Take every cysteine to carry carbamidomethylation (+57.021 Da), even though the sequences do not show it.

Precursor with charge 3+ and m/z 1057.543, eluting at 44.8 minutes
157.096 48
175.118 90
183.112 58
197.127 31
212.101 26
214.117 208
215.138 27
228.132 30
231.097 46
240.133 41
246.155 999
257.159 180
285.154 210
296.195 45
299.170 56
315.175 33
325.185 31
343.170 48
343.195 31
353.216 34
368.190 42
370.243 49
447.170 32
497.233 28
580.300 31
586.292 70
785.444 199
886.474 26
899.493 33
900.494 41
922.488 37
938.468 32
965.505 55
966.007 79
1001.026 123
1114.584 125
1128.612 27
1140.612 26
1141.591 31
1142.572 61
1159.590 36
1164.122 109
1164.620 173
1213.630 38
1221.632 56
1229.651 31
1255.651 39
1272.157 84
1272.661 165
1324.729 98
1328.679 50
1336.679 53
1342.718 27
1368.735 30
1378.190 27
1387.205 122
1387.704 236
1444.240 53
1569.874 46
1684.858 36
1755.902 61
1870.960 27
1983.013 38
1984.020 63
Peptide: GVGAITETDVNLASASDAIIIGFNVRPAGN(deam)AR
Est. probability: 98%
Modifications: deamidation on N30 | Molecular formula: C136H224N40O47 | Bond coverage: 18 of 31 | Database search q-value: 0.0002 | Protein's organism: Flavobacterium johnsoniae | Precursor neutral mass: 3169.607 Da
Identified fragments:
157.096  b_2
175.118  y_1
197.127  IT-H2O internal
214.117  b_3
215.138  IT internal
228.132  NL internal
231.097  TE internal
246.155  y_2
257.159  a_4
285.154  b_4
299.170  NLA internal
343.170  y_3-H2O
343.195  GAIT internal
447.170  TETD internal
580.300  y_11²⁺
586.292  y_6
785.444  y_15²⁺
886.474  y_17²⁺
938.468  y_9-NH3
965.505  y_19²⁺
966.007  y_19²⁺ isotope
1001.026  y_20²⁺
1114.584  y_22²⁺
1142.572  y_11-NH3
1159.590  y_11
1164.122  y_23²⁺
1164.620  y_23²⁺ isotope
1221.632  y_24²⁺
1255.651  y_12-NH3
1272.157  y_25²⁺
1272.661  y_12
1336.679  y_26²⁺
1368.735  y_13-NH3
1378.190  y_27-H2O²⁺
1387.205  y_27²⁺
1387.704  y_27²⁺ isotope
1569.874  y_15
1983.013  y_20-H2O
1984.020  y_20-NH3

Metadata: The sample was obtained from Flavobacterium johnsoniae UW101. Sample conditions: strain: UW101; material: soluble fraction; extract: SDS-PAGE gel bands, trypsin digest. Protein cleavage by trypsin. Which instrument? Orbitrap Fusion Lumos.